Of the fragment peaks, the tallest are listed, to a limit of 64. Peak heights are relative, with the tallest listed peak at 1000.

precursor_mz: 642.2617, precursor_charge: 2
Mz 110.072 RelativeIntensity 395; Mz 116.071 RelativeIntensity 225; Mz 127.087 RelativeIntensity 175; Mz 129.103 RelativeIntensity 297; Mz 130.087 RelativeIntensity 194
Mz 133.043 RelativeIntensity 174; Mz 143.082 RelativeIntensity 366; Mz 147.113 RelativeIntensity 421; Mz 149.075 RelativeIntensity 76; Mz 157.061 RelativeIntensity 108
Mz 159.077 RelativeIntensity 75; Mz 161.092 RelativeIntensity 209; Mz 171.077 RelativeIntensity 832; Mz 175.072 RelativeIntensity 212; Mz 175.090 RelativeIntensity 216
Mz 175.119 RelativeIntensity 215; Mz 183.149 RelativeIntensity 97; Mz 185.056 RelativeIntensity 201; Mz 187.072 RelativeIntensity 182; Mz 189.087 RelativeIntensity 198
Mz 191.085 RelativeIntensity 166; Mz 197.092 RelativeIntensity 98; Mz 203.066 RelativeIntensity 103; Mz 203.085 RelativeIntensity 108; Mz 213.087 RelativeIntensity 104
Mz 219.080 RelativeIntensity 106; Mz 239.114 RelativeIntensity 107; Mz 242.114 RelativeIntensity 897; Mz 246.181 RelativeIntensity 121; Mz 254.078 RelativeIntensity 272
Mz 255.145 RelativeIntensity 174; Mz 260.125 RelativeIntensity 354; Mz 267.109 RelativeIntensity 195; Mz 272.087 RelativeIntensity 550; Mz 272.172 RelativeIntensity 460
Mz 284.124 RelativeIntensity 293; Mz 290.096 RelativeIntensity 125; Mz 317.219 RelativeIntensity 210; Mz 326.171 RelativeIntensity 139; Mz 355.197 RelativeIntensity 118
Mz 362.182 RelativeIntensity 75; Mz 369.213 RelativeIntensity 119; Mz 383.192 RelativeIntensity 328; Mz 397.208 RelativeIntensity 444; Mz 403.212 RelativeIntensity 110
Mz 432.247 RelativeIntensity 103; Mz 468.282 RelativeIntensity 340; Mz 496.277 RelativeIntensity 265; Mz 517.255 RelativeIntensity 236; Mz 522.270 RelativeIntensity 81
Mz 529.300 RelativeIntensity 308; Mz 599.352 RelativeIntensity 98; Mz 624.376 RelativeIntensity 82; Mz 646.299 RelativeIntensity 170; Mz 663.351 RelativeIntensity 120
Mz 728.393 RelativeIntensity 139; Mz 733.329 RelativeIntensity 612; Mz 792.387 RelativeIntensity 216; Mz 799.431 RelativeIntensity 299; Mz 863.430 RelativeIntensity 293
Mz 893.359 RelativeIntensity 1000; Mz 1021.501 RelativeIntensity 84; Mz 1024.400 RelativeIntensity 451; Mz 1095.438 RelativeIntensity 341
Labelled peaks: 175.119 y1 +R, 272.172 y2 +P, 403.212 y3 +M, 517.255 y4 +N, 646.299 y5 +E, 733.329 y6 +S, 893.359 y7 +C(cam), 1024.400 y8 +M, 1095.438 y9 +A, 189.087 b2 +ST, 260.125 b3 +A, 255.145 y2-NH3, 171.077 b2-H2O, 242.114 b3-H2O, 161.092 a2, 133.043 imm C(cam)
Peptide matches: {"STAMC(cam)SENMPR": 0.99}
Modified residues: carbamidomethylation on C5 | Chemical formula: C48H82N16O19S3 | Theoretical neutral mass: 1282.5104 Da | Explained intensity: 41% | Cleavages seen: 9 of 10 | Precursor neutral mass: 1282.509 Da

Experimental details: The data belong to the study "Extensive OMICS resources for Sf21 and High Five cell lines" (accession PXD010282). The study's record names Spodoptera frugiperda and Trichoplusia ni. Sample details: strain: Sf21; material: cells; extract: tryptic peptides, high pH reversed-phase prefractionated; method: MaxQuant Andromeda peak list, HCD FTMS. Proteins were digested with trypsin. The peak lists were processed by MaxQuant, which moves fragments of known charge to their 1+ m/z.